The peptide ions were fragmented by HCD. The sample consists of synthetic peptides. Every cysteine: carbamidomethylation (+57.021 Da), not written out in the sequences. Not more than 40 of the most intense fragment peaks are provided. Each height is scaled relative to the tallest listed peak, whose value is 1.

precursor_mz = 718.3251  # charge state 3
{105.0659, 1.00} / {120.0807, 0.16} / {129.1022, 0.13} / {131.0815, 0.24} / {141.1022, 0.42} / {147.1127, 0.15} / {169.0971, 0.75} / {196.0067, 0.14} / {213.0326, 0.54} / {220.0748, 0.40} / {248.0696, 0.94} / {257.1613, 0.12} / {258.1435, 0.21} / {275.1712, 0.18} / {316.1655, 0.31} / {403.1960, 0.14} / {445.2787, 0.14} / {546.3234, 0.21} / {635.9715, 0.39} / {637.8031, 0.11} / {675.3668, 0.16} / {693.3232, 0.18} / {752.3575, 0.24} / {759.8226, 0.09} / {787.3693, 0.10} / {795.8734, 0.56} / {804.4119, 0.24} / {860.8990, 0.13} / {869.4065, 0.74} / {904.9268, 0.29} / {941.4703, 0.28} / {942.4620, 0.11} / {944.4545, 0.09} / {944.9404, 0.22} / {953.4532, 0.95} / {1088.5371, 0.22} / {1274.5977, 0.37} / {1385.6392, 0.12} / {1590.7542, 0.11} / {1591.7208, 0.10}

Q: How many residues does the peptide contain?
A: A total of 19 residues.

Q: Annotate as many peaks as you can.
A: 147.1127 y1 +K; 275.1712 y2 +Q; 445.2787 y4 +GL; 546.3234 y5 +T; 675.3668 y6 +E; 804.4119 y7 +E; 941.4703 y8 +H; 1088.5371 y9 +F; 1274.5977 y11 +GE; 637.8031 y11^2+; 752.3575 y13^2+ +TQ; 795.8734 y14^2+ +S; 869.4065 y15^2+ +F; 904.9268 y16^2+ +A; 953.4532 y17^2+ +P; 635.9715 y17^3+; 248.0696 b2 +SC; 129.1022 y1-H2O; 257.1613 y2-H2O; 258.1435 y2-NH3; 1385.6392 y12-NH3; 693.3232 y12-NH3^2+; 860.8990 y15-NH3^2+; 944.4545 y17-H2O^2+; 944.9404 y17-NH3^2+; 220.0748 a2; 141.1022 int(PA-CO); 169.0971 int(PA); 316.1655 int(PAF); 403.1960 int(PAFS); 120.0807 imm. F

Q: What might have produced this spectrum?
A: SCPAFSTQGEFHEETGLQK
Confidence: almost certain, 99%
Next best: none